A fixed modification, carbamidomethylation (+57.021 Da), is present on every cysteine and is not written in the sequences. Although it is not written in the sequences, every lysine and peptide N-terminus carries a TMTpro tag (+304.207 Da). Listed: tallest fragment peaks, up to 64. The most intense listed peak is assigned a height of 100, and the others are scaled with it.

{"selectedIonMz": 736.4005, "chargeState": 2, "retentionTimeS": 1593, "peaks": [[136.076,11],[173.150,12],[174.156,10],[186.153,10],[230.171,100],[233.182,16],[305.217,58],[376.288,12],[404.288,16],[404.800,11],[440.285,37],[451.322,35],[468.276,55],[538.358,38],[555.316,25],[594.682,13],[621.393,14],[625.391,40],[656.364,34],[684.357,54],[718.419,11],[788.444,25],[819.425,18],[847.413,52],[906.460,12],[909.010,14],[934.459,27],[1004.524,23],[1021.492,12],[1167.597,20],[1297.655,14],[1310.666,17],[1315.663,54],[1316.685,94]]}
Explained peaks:
m/z 136.08: imm(Y)
m/z 305.22: intact tag
m/z 440.29: a1
m/z 451.32: y1
m/z 468.28: b1
m/z 538.36: y2
m/z 555.32: b2
m/z 625.39: y3
m/z 656.36: a3
m/z 684.36: b3
m/z 788.44: y4
m/z 819.43: a4
m/z 847.41: b4
m/z 906.46: a5
m/z 934.46: b5
m/z 1004.52: y6
m/z 1021.49: b6
What it could be:
1) YSEYSSK | 0.99
Theoretical neutral mass: 1470.7852 Da
Precursor mass error: +0.9 ppm
Explained intensity: 56%
Backbone bonds with an ion: 6 of 6
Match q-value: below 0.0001
Source protein: Diacylglycerol kinase gamma (Dgkg, Q91WG7)
Protein positions: 20-26
Observed mass: 1470.786 Da

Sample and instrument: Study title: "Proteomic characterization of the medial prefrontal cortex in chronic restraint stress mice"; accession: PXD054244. The sample analysed here came from Mus musculus. Conditions of this sample: material: medial prefrontal cortex. Enzymatic digestion was performed using trypsin. Data acquired on Orbitrap Fusion Lumos.